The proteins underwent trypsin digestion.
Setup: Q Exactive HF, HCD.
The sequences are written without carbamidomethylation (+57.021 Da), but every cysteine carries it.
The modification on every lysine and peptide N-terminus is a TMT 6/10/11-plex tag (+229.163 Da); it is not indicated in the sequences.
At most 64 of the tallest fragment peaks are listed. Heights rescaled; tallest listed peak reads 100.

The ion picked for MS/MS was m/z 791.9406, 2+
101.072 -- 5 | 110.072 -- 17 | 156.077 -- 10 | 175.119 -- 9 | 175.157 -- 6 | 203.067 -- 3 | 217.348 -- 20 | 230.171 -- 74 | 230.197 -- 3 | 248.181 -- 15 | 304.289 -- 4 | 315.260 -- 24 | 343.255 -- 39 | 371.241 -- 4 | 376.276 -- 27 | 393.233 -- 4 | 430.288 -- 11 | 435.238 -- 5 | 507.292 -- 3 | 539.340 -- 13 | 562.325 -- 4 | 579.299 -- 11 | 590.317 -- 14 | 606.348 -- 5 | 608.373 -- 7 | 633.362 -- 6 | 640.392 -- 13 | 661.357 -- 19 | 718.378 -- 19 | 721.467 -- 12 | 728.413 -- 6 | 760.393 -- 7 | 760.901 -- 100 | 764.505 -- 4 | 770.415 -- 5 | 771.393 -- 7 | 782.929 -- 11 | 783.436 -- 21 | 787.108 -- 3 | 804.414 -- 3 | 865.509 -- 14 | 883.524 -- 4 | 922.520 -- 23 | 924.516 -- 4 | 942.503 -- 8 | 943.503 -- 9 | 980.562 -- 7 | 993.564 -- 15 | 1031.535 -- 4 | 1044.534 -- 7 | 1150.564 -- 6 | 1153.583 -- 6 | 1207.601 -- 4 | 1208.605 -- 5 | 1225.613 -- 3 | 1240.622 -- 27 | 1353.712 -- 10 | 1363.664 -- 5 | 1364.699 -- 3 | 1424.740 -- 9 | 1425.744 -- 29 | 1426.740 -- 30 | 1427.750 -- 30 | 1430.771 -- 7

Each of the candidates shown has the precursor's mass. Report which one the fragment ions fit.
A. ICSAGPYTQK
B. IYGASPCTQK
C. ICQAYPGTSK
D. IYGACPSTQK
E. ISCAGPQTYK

Candidate E: ISCAGPQTYK. b and y ion matches: 10 for A, 4 for B, 4 for C, 4 for D and 16 for E.

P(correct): 0.99
Fragment assignments:
101.072,imm. Q
230.171,cleaved tag
315.260,a1
343.255,b1
376.276,y1
430.288,b2
539.340,y2
562.325,a3
590.317,b3
633.362,a4
640.392,y3
661.357,b4
718.378,b5
782.929,parent-H2O++
783.436,parent-NH3++
865.509,y5
922.520,y6
943.503,b7
993.564,y7
1044.534,b8
1153.583,y8
1207.601,b9
1208.605,b9 iso1
1240.622,y9